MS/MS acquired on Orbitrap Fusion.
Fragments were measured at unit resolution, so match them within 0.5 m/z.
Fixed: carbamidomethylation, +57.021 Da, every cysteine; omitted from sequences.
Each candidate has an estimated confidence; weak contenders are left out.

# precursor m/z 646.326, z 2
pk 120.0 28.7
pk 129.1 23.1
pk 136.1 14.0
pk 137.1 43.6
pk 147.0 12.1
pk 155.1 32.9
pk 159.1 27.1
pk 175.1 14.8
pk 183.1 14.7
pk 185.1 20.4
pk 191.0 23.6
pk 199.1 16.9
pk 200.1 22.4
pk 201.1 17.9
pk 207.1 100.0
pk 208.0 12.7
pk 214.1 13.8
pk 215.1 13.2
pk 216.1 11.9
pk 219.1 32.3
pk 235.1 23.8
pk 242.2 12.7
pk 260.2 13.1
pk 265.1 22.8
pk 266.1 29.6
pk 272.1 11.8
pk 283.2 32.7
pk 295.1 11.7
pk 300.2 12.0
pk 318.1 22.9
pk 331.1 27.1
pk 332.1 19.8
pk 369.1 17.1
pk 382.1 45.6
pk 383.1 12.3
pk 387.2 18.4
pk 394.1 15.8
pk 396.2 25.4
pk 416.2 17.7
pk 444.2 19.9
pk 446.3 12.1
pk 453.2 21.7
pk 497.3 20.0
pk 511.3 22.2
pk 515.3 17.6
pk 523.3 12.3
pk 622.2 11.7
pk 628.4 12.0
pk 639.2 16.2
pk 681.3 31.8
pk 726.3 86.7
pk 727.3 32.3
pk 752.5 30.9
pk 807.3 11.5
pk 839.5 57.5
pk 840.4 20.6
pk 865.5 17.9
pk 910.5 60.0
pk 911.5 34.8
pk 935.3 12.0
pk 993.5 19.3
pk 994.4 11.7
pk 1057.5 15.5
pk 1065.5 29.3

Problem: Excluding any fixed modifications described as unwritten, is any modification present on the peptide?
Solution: Yes. Present: oxidation on M3 and a heavy SILAC label on K11.

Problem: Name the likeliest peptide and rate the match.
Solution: {"SFM[Oxidation]ALSQDIQK[Label:13C(6)15N(2)]": 0.99}

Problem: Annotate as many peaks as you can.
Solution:
207.1: a2
726.3: y6
910.5: y8
839.5: y7
382.1: b3
137.1: y1-H2O
911.5: y8 iso1
155.1: y1
283.2: y2
727.3: y6 iso1
266.1: y2-NH3
120.0: imm(F)
396.2: y3
235.1: b2
265.1: y2-H2O
511.3: y4
453.2: b4
840.4: y7 iso1
639.2: y5
1057.5: y9
383.1: b3 iso1

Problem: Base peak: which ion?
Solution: The identity of the m/z 207.1 peak is a2: the first 2 residues (SF), charge 1+, minus CO.

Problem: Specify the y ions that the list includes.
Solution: y1, y2, y3, y4, y5, y6, y7, y8 and y9.

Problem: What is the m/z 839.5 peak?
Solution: The peak at m/z 839.5 is the ion y7, which here means the last 7 residues (LSQDIQK), charge 1+.